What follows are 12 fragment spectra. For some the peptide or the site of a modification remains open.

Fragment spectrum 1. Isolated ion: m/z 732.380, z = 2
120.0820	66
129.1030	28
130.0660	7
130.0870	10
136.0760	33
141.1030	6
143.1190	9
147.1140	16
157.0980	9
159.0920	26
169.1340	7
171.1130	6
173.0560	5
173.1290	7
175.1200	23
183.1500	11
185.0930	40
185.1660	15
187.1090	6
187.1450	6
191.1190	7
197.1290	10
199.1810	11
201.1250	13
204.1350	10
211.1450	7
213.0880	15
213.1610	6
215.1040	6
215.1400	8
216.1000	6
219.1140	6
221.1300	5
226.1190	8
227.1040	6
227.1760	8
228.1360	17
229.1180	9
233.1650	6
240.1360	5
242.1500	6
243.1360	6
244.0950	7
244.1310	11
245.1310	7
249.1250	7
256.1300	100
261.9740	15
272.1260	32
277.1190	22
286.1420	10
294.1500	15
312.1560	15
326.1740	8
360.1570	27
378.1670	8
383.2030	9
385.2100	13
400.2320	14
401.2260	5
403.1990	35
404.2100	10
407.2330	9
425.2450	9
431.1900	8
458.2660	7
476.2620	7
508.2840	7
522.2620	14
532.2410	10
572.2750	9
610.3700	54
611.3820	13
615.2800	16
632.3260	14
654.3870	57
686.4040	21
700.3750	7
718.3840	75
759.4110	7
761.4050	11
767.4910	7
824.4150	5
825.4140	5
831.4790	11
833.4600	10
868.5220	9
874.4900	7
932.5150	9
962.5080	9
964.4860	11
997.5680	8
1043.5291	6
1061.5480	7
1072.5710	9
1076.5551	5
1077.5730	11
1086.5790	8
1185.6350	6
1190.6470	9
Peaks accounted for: 147.11 y1 +K; 294.15 y2 +M(ox); 407.23 y3 +L; 522.26 y4 +D; 718.38 y6 +PV; 932.52 y8 +TI; 185.09 b2 +(fo)-GV; 256.13 b3 +A; 403.20 b4 +F; 532.24 b5 +E; 129.10 y1-H2O; 130.09 y1-NH3; 277.12 y2-NH3; 458.27 y4-CH4SO; 654.39 y6-CH4SO; 700.38 y6-H2O; 868.52 y8-CH4SO; 615.28 b6-H2O; 825.41 b8-H2O; 157.10 a2; 228.14 a3; 312.16 int(PVD); 360.16 int(FET-H2O); 378.17 int(FET); 572.28 int(PVDLM(ox)); 120.08 immonium F
Proposed peptide: (fo)-GVAFETIPVDLM(ox)K [90%]

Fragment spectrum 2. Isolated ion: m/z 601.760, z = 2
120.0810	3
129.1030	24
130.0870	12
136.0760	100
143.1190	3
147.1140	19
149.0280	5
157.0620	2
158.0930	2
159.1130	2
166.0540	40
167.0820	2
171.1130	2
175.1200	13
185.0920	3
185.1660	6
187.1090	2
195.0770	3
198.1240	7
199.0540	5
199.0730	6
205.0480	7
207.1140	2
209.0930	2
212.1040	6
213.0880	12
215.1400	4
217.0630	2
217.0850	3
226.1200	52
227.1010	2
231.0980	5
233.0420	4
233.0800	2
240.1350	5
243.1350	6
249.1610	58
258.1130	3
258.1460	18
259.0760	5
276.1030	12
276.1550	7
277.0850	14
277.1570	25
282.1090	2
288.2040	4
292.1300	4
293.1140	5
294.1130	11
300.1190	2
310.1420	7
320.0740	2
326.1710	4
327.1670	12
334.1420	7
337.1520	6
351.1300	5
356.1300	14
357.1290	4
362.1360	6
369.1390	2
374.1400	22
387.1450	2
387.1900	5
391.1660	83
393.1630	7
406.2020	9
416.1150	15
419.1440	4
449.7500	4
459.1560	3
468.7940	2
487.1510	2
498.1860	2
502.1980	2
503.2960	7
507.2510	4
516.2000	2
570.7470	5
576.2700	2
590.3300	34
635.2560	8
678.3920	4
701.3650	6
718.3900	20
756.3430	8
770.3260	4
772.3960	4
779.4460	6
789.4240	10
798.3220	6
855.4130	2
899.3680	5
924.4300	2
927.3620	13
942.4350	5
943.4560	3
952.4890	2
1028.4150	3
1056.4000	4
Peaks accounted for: 147.11 y1 +K; 276.16 y2 +E; 756.34 y6; 855.41 y7 +V; 924.43 y8 +S(-h2o); 635.26 b6; 798.32 b7 +Y; 927.36 b8 +E; 1056.40 b9 +E; 129.10 y1-H2O; 130.09 y1-NH3; 258.15 y2-H2O; 387.19 y3-H2O; 516.20 b5-H2O; 770.33 a7; 899.37 a8; 1028.42 a9; 136.08 immonium Y
Proposed peptide: M(ox)MS(-h2o)VSTYEEK [40%]; alternatively MM(ox)S(-h2o)VSTYEEK [15%]; alternatively something else [45%]

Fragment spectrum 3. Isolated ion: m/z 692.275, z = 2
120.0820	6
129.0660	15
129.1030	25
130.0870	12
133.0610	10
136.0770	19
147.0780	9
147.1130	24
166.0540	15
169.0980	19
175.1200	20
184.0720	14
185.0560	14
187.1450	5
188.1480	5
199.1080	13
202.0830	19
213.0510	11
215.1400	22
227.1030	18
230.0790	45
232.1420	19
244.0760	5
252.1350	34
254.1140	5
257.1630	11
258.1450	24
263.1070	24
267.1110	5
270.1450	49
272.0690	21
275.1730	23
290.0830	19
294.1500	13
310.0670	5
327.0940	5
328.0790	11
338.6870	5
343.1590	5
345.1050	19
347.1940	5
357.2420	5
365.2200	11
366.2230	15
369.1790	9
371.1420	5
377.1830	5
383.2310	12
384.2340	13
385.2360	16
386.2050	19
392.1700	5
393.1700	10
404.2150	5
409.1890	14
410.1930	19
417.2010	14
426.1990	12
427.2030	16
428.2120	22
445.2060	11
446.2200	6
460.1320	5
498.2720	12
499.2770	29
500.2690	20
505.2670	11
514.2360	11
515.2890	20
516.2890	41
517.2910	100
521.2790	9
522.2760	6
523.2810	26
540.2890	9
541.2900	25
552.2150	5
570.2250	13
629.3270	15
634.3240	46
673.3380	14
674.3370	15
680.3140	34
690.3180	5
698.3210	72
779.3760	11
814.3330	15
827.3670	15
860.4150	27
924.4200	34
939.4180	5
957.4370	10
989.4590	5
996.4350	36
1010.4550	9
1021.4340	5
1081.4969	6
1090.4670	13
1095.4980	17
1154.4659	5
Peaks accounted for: 147.11 y1 +K; 294.15 y2 +M(ox); 514.24 y4 +GY; 698.32 y6 +PS; 827.37 y7 +E; 924.42 y8 +P; 1154.47 y10 +DS(fo); 230.08 b2 +ND; 345.11 b3 +D; 460.13 b4 +S(fo); 129.10 y1-H2O; 130.09 y1-NH3; 634.32 y6-CH4SO; 680.31 y6-H2O; 860.42 y8-CH4SO; 1021.43 y9-H2O; 1090.47 y10-CH4SO; 213.05 b2-NH3; 327.09 b3-H2O; 328.08 b3-NH3; 202.08 a2; 552.22 int(PSGYM(ox)); 136.08 immonium Y
Proposed peptide: NDDS(fo)PEPSGYM(ox)K [90%]

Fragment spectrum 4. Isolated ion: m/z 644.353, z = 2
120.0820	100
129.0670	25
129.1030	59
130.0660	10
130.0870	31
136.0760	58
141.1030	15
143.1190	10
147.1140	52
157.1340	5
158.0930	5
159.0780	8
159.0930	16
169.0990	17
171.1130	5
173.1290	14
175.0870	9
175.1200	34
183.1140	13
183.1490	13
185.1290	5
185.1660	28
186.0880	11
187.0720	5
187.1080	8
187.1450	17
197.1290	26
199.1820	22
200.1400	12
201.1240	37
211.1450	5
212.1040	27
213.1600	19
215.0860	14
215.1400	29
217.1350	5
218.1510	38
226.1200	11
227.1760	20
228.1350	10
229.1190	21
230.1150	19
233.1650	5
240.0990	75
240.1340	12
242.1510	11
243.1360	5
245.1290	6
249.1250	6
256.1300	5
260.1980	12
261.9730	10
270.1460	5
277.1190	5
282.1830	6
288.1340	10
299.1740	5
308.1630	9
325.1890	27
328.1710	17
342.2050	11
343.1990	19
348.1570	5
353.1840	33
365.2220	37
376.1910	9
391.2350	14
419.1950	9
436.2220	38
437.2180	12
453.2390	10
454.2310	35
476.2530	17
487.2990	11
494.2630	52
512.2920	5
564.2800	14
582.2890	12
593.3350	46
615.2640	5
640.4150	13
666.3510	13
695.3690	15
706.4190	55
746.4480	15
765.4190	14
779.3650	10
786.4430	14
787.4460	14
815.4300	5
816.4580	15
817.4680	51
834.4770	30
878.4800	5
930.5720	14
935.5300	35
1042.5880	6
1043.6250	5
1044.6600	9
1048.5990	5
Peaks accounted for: 147.11 y1 +K; 218.15 y2 +A; 365.22 y3 +F; 494.26 y4 +E; 593.34 y5 +V; 706.42 y6 +L; 834.48 y7 +Q; 935.53 y8 +T; 1048.60 y9 +L; 240.10 b2 +(pyro)-EQ; 353.18 b3 +L; 454.23 b4 +T; 582.29 b5 +Q; 695.37 b6 +L; 129.10 y1-H2O; 130.09 y1-NH3; 200.14 y2-H2O; 201.12 y2-NH3; 476.25 y4-H2O; 816.46 y7-H2O; 436.22 b4-H2O; 564.28 b5-H2O; 212.10 a2; 325.19 a3; 185.17 int(LV-CO); 187.15 int(LT-CO); 197.13 int(LT-H2O); 213.16 int(LV); 215.14 int(LT); 229.12 int(VE); 230.12 int(TQ); 242.15 int(QL); 249.13 int(EF-CO); 277.12 int(EF); 342.21 int(LVE); 343.20 int(QLT); 348.16 int(EFA); 376.19 int(VEF); 120.08 immonium F
Proposed peptide: (pyro)-EQLTQLVEFAK [75%]; alternatively something else [25%]

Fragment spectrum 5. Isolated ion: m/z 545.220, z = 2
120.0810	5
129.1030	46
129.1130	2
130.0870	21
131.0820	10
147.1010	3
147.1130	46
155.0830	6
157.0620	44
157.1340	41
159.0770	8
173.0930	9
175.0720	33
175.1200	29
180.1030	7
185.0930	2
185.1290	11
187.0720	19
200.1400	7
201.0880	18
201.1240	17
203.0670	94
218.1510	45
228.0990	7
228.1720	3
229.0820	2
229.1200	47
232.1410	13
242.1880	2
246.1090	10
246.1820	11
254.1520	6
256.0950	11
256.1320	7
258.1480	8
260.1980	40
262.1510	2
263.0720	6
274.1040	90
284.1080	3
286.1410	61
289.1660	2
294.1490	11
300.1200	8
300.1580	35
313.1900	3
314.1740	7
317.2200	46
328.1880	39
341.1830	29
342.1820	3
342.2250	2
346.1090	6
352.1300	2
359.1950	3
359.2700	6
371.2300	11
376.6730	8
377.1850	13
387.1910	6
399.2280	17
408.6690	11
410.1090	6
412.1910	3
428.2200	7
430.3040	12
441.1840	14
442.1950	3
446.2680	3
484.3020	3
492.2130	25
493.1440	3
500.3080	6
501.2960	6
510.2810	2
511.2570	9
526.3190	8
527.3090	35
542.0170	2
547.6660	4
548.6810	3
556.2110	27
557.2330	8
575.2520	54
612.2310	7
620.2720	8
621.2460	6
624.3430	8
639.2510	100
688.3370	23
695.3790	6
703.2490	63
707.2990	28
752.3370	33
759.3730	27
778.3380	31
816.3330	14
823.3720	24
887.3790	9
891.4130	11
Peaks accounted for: 147.11 y1 +K; 441.18 y3 +MM(diox); 556.21 y4 +D; 703.25 y5 +M(ox); 352.13 y5++; 816.33 y6 +I; 408.67 y6++; 887.38 y7 +A; 203.07 b2 +SD; 274.10 b3 +A; 387.19 b4 +I; 129.10 y1-H2O; 130.09 y1-NH3; 639.25 y5-CH4SO; 752.34 y6-CH4SO; 376.67 y6-CH4SO++; 823.37 y7-CH4SO; 256.10 b3-H2O; 175.07 a2; 246.11 a3; 359.20 a4; 300.16 int(DAI); 410.11 int(DMM(diox))
Proposed peptide: SDAIM(ox)DMM(diox)K [50%]; alternatively SDAIM(ox)DM(diox)MK [40%]

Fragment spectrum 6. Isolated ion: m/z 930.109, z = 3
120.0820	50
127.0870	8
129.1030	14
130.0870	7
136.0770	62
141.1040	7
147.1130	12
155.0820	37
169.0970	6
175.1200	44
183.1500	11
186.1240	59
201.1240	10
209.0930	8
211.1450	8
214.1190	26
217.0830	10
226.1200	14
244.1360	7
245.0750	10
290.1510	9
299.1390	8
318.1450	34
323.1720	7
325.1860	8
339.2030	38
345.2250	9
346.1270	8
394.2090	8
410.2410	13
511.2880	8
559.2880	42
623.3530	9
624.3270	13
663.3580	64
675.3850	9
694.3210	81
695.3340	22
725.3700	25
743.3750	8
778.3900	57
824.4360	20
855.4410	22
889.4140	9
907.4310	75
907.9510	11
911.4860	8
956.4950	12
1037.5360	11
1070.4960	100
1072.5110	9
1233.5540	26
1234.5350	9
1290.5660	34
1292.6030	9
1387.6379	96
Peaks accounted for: 175.12 y1 +R; 345.23 y3 +GI; 663.36 y6 +GNF; 778.39 y7 +D; 907.43 y8 +E; 1070.50 y9 +Y; 1233.55 y10 +Y; 1290.57 y11 +G; 1387.64 y12 +P; 694.32 y12++; 214.12 b2 +NV; 623.35 b6; 855.44 b8 +TM; 956.50 b9 +T; 889.41 y8-H2O; 1037.54 b10-H2O; 186.12 a2; 127.09 int(PG-CO); 155.08 int(PG); 183.15 int(PL-CO); 201.12 int(TV); 211.15 int(PL); 217.08 int(TD); 318.15 int(PGY); 339.20 int(PLQ); 346.13 int(TDE); 410.24 int(PLQA); 511.29 int(PLQAT); 120.08 immonium F; 136.08 immonium Y
Proposed peptide: NVPLQATMTVTDEPGYYEDGNFGIR as its M+1 isotope [99%]

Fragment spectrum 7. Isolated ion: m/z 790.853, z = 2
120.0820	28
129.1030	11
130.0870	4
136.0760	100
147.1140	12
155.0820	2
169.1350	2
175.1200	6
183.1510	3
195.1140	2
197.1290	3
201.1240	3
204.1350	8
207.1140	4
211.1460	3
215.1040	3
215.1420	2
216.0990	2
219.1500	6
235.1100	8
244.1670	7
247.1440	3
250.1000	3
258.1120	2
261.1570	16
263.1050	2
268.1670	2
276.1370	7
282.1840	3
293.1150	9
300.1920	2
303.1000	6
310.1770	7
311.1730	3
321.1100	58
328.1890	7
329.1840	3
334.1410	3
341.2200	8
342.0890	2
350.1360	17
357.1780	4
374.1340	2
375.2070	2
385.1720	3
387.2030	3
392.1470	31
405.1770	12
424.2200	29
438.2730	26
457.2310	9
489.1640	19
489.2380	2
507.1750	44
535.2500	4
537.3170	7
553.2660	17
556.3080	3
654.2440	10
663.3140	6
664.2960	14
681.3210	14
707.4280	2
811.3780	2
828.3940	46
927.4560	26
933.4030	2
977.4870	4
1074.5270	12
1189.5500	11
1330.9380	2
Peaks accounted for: 147.11 y1 +K; 204.14 y2 +G; 261.16 y3 +G; 424.22 y4 +Y; 553.27 y5 +E; 681.32 y6 +Q; 828.39 y7 +F; 927.46 y8 +V; 1074.53 y9 +F; 1189.55 y10 +D; 321.11 b2 +(fo)-EY; 392.15 b3 +A; 507.18 b4 +D; 654.24 b5 +F; 129.10 y1-H2O; 130.09 y1-NH3; 535.25 y5-H2O; 663.31 y6-H2O; 664.30 y6-NH3; 303.10 b2-H2O; 374.13 b3-H2O; 489.16 b4-H2O; 293.12 a2; 207.11 int(YA-CO); 219.15 int(FV-CO); 235.11 int(YA); 247.14 int(FV); 258.11 int(QE); 263.11 int(DF); 276.14 int(FQ); 334.14 int(ADF); 350.14 int(YAD); 375.21 int(VFQ); 405.18 int(FQE); 120.08 immonium F; 136.08 immonium Y
Proposed peptide: (fo)-EYADFVFQEYGGK [90%]

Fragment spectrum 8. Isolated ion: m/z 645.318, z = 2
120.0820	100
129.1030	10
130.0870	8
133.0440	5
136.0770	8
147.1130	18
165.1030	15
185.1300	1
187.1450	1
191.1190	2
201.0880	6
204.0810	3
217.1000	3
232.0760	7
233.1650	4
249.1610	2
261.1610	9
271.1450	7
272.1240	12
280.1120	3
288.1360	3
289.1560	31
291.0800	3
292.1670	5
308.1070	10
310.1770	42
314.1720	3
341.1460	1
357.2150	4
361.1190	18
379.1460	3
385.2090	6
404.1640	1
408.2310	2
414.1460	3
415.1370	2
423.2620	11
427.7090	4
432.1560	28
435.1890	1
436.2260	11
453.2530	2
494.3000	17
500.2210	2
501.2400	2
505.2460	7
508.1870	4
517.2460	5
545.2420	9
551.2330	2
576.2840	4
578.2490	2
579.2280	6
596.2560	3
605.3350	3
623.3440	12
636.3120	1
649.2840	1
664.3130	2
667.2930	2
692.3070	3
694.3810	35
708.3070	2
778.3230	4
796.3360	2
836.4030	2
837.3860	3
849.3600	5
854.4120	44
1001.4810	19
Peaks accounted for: 147.11 y1 +K; 310.18 y2 +Y; 423.26 y3 +I; 494.30 y4 +A; 623.34 y5 +E; 694.38 y6 +A; 854.41 y7 +C(cam); 427.71 y7++; 1001.48 y8 +F; 501.24 y8++; 289.16 b2 +(fo)-FL; 436.23 b3 +F; 596.26 b4 +C(cam); 667.29 b5 +A; 796.34 b6 +E; 129.10 y1-H2O; 130.09 y1-NH3; 292.17 y2-H2O; 605.34 y5-H2O; 836.40 y7-H2O; 837.39 y7-NH3; 271.15 b2-H2O; 578.25 b4-H2O; 649.28 b5-H2O; 778.32 b6-H2O; 849.36 b7-H2O; 261.16 a2; 408.23 a3; 636.31 precursor-H2O++; 185.13 int(AI); 201.09 int(AE); 204.08 int(C(cam)A-CO); 232.08 int(C(cam)A); 272.12 int(AEA); 280.11 int(FC(cam)-CO); 308.11 int(FC(cam)); 314.17 int(EAI); 361.12 int(C(cam)AE); 379.15 int(FC(cam)A); 385.21 int(AEAI); 432.16 int(C(cam)AEA); 508.19 int(FC(cam)AE); 120.08 immonium F; 133.04 immonium C(cam); 136.08 immonium Y
Proposed peptide: (fo)-FLFC(cam)AEAIYK [70%]; alternatively something else [30%]

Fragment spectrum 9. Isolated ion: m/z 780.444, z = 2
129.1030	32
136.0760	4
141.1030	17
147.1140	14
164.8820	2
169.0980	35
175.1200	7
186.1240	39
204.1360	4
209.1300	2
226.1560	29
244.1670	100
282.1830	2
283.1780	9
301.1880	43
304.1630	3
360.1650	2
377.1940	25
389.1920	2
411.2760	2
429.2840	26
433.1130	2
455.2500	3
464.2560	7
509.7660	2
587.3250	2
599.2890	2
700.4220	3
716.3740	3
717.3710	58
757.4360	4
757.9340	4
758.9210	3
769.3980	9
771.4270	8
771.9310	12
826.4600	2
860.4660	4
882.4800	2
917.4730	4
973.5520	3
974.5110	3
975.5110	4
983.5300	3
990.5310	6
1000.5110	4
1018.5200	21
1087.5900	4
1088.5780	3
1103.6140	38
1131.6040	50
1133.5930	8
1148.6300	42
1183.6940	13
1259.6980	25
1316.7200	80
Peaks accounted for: 147.11 y1 +K; 244.17 y2 +P; 429.28 y3 +K(cam); 860.47 y7; 973.55 y8 +L; 1183.69 y10 +PL; 377.19 b3 +YGR; 587.33 b5 +PL; 700.42 b6 +L; 757.44 b7 +G; 917.47 b8 +C(cam); 1018.52 b9 +T; 509.77 b9++; 1131.60 b10 +I; 1316.72 b11 +K(cam); 129.10 y1-H2O; 226.16 y2-H2O; 411.28 y3-H2O; 360.17 b3-NH3; 1000.51 b9-H2O; 990.53 a9; 1103.61 a10; 771.43 precursor-H2O++; 771.93 precursor-NH3++; 283.18 int(K(cam)P); 136.08 immonium Y
Proposed peptide: YGRPLLGC(cam)TIK(cam)PK [65%]; alternatively something else [35%]

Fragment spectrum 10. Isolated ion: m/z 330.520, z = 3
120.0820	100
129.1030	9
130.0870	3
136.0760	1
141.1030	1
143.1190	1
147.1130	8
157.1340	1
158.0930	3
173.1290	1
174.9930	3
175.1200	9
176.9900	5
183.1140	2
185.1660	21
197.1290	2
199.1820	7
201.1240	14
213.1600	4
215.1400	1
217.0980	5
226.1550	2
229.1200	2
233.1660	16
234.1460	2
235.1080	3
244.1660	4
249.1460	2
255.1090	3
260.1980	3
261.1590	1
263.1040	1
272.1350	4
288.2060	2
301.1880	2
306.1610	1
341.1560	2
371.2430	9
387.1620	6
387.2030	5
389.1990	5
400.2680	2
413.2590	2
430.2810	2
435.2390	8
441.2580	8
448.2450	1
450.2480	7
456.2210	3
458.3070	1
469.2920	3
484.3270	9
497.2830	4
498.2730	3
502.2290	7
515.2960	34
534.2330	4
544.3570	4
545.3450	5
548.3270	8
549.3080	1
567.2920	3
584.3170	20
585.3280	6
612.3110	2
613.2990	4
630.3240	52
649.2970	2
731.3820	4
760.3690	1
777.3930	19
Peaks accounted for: 147.11 y1 +K; 244.17 y2 +P; 400.27 y3 +R; 515.30 y4 +S(fo); 630.32 y5 +D; 777.39 y6 +F; 389.20 y6++; 213.16 b2 +VL; 129.10 y1-H2O; 130.09 y1-NH3; 226.16 y2-H2O; 497.28 y4-H2O; 498.27 y4-NH3; 249.15 y4-H2O++; 612.31 y5-H2O; 613.30 y5-NH3; 760.37 y6-NH3; 185.17 a2; 233.17 int(LF-CO); 235.11 int(FD-CO); 261.16 int(LF); 263.10 int(FD); 272.14 int(S(fo)R); 387.16 int(DS(fo)R); 534.23 int(FDS(fo)R); 120.08 immonium F
Proposed peptide: VLFDS(fo)RPK [90%]

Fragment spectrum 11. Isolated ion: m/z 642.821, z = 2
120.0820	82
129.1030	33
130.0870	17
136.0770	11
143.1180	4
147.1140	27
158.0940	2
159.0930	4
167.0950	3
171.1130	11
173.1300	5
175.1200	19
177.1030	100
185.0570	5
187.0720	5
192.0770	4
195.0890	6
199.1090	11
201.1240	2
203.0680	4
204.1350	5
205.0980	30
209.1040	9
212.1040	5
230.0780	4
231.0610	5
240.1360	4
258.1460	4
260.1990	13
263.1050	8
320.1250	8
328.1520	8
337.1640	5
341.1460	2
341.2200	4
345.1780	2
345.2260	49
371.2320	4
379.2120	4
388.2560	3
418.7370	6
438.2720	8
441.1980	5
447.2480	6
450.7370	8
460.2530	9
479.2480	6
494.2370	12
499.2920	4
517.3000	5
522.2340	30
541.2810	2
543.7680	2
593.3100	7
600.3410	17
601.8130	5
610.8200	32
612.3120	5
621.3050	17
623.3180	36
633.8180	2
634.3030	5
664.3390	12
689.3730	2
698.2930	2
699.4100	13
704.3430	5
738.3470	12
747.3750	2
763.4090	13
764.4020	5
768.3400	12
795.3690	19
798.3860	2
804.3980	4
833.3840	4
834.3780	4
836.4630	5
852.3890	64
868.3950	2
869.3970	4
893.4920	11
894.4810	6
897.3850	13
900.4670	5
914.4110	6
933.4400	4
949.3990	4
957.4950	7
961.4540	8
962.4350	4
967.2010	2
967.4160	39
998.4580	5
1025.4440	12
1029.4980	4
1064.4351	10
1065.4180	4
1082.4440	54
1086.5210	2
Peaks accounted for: 147.11 y1 +K; 260.20 y2 +L; 388.26 y3 +Q; 517.30 y4 +E; 664.34 y5 +M(ox); 763.41 y6 +V; 900.47 y7 +H; 450.74 y7++; 957.50 y8 +G; 479.25 y8++; 543.77 y9++ +E; 199.11 b2 +(fo)-GL; 328.15 b3 +E; 522.23 b5 +GH; 621.31 b6 +V; 768.34 b7 +M(ox); 897.39 b8 +E; 1025.44 b9 +Q; 129.10 y1-H2O; 130.09 y1-NH3; 371.23 y3-NH3; 499.29 y4-H2O; 600.34 y5-CH4SO; 699.41 y6-CH4SO; 836.46 y7-CH4SO; 418.74 y7-CH4SO++; 893.49 y8-CH4SO; 447.25 y8-CH4SO++; 704.34 b7-CH4SO; 833.38 b8-CH4SO; 171.11 a2; 494.24 a5; 593.31 a6; 610.82 precursor-CH4SO++; 633.82 precursor-H2O++; 634.30 precursor-NH3++; 441.20 int(GHVM(ox))
Proposed peptide: (fo)-GLEGHVM(ox)EQLK [85%]; alternatively something else [15%]

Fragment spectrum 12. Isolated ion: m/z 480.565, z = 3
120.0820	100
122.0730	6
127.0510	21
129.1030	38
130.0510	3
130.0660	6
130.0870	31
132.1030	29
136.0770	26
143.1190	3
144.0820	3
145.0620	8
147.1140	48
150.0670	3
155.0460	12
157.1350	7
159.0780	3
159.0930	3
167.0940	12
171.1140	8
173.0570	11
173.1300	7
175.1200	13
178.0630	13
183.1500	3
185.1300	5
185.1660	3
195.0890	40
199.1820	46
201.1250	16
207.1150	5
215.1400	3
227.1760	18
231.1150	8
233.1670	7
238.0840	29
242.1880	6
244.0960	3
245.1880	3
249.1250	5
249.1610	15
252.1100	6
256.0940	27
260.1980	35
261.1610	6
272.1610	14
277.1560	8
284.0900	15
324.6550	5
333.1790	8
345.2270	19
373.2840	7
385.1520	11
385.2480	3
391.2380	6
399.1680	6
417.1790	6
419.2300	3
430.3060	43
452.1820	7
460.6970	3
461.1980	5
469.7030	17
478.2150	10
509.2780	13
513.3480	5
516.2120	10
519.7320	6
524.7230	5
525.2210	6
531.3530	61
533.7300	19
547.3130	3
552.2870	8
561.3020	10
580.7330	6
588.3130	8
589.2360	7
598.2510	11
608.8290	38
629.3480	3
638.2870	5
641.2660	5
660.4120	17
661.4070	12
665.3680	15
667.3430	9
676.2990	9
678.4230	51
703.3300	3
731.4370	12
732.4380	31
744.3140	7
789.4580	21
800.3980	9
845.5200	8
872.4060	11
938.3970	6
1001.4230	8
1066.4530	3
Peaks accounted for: 132.10 y1 +L; 245.19 y2 +L; 195.09 b2 +GH; 252.11 b3 +G; 676.30 b6 +TWH; 938.40 b8 +FD; 469.70 b8++; 1066.45 b9 +Q; 533.73 b9++; 598.25 b10++ +E; 227.18 y2-H2O; 460.70 b8-H2O++; 524.72 b9-H2O++; 525.22 b9-NH3++; 167.09 a2; 120.08 immonium F; 159.09 immonium W
Proposed peptide: GHGTWHFDQELL [85%]; alternatively something else [15%]

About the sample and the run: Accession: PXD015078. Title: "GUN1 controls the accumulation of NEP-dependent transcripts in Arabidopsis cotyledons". Origin (species): Arabidopsis thaliana. Peptides were produced with trypsin as the protease. Measured on Q Exactive.